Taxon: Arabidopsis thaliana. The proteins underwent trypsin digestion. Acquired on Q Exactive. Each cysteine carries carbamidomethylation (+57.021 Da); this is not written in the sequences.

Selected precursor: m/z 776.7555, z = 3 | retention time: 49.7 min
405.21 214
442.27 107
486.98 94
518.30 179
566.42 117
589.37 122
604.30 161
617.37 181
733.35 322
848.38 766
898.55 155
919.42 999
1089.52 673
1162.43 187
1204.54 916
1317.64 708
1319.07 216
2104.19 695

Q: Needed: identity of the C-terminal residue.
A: Arginine, i.e. R.

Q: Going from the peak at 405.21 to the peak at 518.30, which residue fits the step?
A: Peak-to-peak difference 113.09; matches leucine or isoleucine (L/I), residue mass 113.08.

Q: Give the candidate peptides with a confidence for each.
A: YLQLVLPAILDGLADENESVR
Posterior probability: 99%

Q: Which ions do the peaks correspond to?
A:
b3+	405.21
b4+	518.30
a5+	589.37
y5+	604.30
b5+	617.37
y6+	733.35
y7+	848.38
b8+	898.55
y8+	919.42
y10+	1089.52
y11+	1204.54
y12+	1317.64

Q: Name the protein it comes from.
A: Protein ILITYHIA (ILA, F4I893), residues 1802 to 1822; number of other genes with the same peptide: 4.

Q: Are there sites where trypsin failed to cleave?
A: Missed cleavages: none.

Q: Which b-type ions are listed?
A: b3, b4, b5 and b8.

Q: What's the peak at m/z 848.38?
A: mz=848.38; ion=y7+; description=the last 7 residues (DENESVR), charge 1+